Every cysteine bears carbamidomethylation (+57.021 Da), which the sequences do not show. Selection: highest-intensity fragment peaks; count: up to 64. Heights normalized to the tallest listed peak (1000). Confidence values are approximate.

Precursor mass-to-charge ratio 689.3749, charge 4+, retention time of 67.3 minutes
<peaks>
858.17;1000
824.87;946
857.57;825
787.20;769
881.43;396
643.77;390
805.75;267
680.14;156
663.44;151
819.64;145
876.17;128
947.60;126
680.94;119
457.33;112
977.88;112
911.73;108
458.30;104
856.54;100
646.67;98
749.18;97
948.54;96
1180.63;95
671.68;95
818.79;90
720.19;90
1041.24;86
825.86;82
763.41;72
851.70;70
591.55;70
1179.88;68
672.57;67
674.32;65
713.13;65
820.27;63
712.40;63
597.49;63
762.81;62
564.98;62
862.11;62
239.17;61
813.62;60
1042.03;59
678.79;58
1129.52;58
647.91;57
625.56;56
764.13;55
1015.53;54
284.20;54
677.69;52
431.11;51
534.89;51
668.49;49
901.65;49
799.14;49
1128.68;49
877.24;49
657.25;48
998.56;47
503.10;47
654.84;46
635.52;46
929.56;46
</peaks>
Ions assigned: 824.87 (y22+++), 857.57 (y23+++), 787.20 (y21+++), 881.43 (y24+++), 680.14 (b12++), 819.64 (y15++), 876.17 (y16++), 911.73 (y17++), 671.68 (b12-H2O++), 1041.24 (y19++), 1179.88 (y21++), 674.32 (b6), 597.49 (y11++), 762.81 (y14++), 284.20 (b3), 654.84 (y12++)
First choice: IAVLNYQMALLESDAAKKYAVDAEK
How sure: very strong, 99%
Mods: none
Molecular formula: C123H200N30O39S
Calculated monoisotopic mass: 2753.4310 Da
Matched intensity: 45%
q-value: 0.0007
Precursor neutral mass: 2753.470 Da
Residues whose order the peaks leave open: N5-Y6, Q7-M8, A15-K25

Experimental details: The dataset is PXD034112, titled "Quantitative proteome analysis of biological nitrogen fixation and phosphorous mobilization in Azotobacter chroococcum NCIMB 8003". Cells washed in phosphate buffer, sonicated, proteins precipitated with 2D Clean-Up kit, resuspended in urea buffer; label-free LC-MS/MS on Orbitrap Fusion. Experimental condition: organism: Azotobacter chroococcum; strain: NCIMB 8003; material: cells. Enzyme: trypsin. The spectra come from Orbitrap Fusion, and fragmentation was by CID. Fragments were measured at unit resolution, so match them within 0.5 m/z.